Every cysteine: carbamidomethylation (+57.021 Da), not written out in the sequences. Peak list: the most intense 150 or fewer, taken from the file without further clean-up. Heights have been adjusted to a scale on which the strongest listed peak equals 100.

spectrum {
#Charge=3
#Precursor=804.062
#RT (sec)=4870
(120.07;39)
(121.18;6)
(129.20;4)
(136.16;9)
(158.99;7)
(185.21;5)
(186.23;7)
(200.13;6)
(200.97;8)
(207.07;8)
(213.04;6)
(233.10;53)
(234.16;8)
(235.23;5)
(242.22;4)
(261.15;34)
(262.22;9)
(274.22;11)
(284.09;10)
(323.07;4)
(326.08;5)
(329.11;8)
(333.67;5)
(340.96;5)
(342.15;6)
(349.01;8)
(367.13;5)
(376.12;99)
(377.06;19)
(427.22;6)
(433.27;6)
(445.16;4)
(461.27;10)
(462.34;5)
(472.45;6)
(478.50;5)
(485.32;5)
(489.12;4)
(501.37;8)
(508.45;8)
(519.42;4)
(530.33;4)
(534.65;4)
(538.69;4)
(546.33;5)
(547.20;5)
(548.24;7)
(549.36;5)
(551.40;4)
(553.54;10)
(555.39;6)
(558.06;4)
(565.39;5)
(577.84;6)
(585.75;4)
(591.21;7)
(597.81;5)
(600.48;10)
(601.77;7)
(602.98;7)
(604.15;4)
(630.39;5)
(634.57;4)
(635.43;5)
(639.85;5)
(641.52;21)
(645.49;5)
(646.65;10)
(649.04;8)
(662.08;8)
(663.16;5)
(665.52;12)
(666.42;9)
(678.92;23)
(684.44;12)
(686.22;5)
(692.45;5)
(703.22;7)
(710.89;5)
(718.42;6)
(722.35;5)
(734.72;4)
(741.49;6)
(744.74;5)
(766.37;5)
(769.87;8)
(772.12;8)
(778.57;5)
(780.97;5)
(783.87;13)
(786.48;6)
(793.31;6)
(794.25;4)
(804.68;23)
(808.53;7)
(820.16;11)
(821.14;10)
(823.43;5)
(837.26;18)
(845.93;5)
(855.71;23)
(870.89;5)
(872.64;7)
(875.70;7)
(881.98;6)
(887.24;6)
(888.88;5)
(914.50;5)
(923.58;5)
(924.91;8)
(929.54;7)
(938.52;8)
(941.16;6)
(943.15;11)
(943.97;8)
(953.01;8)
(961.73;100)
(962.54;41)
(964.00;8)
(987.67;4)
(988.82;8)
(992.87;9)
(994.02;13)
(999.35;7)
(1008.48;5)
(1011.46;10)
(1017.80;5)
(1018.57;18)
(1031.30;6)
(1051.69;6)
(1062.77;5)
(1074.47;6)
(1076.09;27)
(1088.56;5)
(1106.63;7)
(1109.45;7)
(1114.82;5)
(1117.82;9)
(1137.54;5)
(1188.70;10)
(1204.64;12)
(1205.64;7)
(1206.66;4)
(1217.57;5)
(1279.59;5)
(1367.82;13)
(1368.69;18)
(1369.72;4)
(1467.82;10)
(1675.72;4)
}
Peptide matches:
#1 FLDLPDATAVYSGHDYVLSNGR: 99%
Molecular formula: C108H160N28O35
Matched intensity: 35%
Backbone bonds with an ion: 12 of 21
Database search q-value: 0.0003
From protein: Hydroxyacylglutathione hydrolase (gloB, A0AAX3W9S5)
Position in protein: 161-182
Species: Methylorubrum extorquens
Order not shown by the fragments: F1-L2, P5-D6, T8-V10, S12-H14, S19-R22
Peak labels:
- 120.07: Imm-F
- 136.16: Imm-Y
- 233.10: a2
- 261.15: b2
- 376.12: b3
- 377.06: b3 M+1
- 433.27: y4
- 461.27: a4
- 546.33: y5
- 641.52: y18³⁺
- 645.49: y6
- 684.44: y12²⁺
- 808.53: y7
- 820.16: y15²⁺
- 855.71: y16²⁺
- 923.58: y8
- 961.73: y18²⁺
- 1188.70: b11-H2O
- 1204.64: y11
- 1205.64: y11 M+1
- 1367.82: y12

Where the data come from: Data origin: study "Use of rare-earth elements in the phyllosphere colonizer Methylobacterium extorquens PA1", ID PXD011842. Source species: Methylorubrum extorquens PA1. Recorded for this sample: strain: PA1; material: bacterial cells. The sample was digested using trypsin. Fragment spectra were generated by HCD and measured on Orbitrap Fusion. Low-resolution MS/MS; allow 0.5 m/z on fragment masses.